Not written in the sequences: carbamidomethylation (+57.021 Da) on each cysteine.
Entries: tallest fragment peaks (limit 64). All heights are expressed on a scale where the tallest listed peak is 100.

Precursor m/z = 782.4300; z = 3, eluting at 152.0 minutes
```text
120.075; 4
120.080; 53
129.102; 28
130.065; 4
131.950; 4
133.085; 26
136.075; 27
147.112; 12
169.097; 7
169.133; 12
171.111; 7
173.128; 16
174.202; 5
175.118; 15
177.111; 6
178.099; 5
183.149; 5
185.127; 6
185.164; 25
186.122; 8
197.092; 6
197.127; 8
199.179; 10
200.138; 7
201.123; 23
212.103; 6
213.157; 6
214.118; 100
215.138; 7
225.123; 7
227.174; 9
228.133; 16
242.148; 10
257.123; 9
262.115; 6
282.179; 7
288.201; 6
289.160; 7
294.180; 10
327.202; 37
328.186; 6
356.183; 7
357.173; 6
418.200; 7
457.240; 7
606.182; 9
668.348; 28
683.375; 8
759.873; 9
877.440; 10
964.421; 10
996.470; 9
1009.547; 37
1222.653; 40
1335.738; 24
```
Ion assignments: b2 214.118, y10 1222.653, y8 1009.547, b3 327.202, y5 668.348, y11 1335.738, y1 175.118, a2 186.122, y3 418.200, y2 289.160, int(IVD) 328.186, b2-NH3 197.092
Candidate: VNIVDLQ(deam)QVINVDLIHIENR
Confidence: outside chance
Competing matches: VNIVDLQQ(deam)VINVDLIHIENR, outside chance; VNIVDLQQVINVDLIHIENR via the M+1 peak, outside chance
Organism: Homo sapiens | Neutral mass: 2344.268 Da

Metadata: The biological source of the sample is Homo sapiens. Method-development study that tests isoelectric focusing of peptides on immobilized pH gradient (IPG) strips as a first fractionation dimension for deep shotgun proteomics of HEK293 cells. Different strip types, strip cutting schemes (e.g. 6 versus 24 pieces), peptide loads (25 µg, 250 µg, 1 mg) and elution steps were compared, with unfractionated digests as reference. Experimental condition: run type: fraction series; strain: HEK293; material: cells; dose: 1 mg peptide; fraction: 03. Cleaved with trypsin. Acquired with HCD fragmentation.